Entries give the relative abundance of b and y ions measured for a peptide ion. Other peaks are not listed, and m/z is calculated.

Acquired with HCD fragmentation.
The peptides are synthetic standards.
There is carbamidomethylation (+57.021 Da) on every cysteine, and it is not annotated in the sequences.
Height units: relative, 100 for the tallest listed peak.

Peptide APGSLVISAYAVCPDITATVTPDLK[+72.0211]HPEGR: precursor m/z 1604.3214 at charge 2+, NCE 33
458.236 = 92 y4; 525.303 = 53 b6
595.295 = 40 y5; 638.387 = 46 b7
908.495 = 81 y7; 1120.575 = 100 y9

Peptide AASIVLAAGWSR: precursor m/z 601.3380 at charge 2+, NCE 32
143.081 = 9 b2; 175.119 = 100 y1
230.114 = 34 b3; 262.151 = 8 y2
324.167 = 3 y6++; 343.198 = 16 b4
380.709 = 2 y7++; 442.266 = 21 b5
448.230 = 7 y3; 505.252 = 13 y4
530.301 = 11 y10++; 555.350 = 1 b6
576.289 = 23 y5; 647.326 = 53 y6
760.410 = 73 y7; 859.478 = 74 y8
940.525 = 6 b10; 972.562 = 10 y9
1059.595 = 8 y10

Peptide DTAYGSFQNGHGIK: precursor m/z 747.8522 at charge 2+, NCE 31
147.113 = 34 y1; 217.082 = 14 b2
260.197 = 14 y2; 288.119 = 36 b3
317.218 = 15 y3; 377.204 = 4 y7++
450.738 = 14 y8++; 451.182 = 6 b4
454.277 = 7 y4; 508.204 = 6 b5
511.299 = 26 y5; 595.236 = 7 b6
604.296 = 75 y11++; 625.342 = 22 y6
639.815 = 9 y12++; 674.799 = 3 b13++
690.339 = 11 y13++; 742.304 = 2 b7
753.400 = 11 y7; 900.469 = 17 y8
987.501 = 15 y9; 1041.427 = 1 b10
1044.522 = 100 y10; 1207.585 = 43 y11
1235.508 = 1 b12; 1278.623 = 8 y12

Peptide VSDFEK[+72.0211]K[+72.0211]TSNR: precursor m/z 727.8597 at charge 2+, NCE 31
175.119 = 26 y1; 187.108 = 41 b2
289.162 = 19 y2; 302.135 = 41 b3
376.194 = 44 y3; 439.241 = 3 y6++
449.203 = 14 b4; 477.242 = 100 y4
503.762 = 1 y7++; 583.782 = 2 b9++
634.810 = 2 y9++; 677.358 = 61 y5
778.362 = 4 b6; 877.474 = 33 y6
978.478 = 1 b7; 1006.516 = 26 y7
1153.585 = 10 y8; 1166.558 = 1 b9
1268.612 = 7 y9; 1355.644 = 5 y10

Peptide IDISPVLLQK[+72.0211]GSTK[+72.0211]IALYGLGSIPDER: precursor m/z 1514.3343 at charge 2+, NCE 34
304.162 = 100 y2; 516.241 = 93 y4
773.379 = 56 y7; 943.484 = 74 y9
1106.548 = 37 y10; 1848.970 = 52 y17

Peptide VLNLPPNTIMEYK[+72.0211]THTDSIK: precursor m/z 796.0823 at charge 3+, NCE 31
147.113 = 19 y1; 213.160 = 58 b2
260.197 = 12 y2; 327.203 = 77 b3
347.229 = 9 y3; 440.287 = 7 b4
563.304 = 7 y5; 582.798 = 1 y9++
700.362 = 5 y6; 712.840 = 4 y11++
769.382 = 5 y12++; 793.418 = 1 b13++
801.410 = 11 y7; 843.942 = 1 b14++
876.927 = 6 y14++; 925.454 = 9 y15++
973.980 = 100 y16++; 1001.526 = 4 y8
1030.522 = 7 y17++; 1087.544 = 40 y18++
1164.589 = 4 y9; 1293.632 = 2 y10
1424.673 = 4 y11; 1537.757 = 3 y12
1638.804 = 1 y13; 1686.877 = 1 b14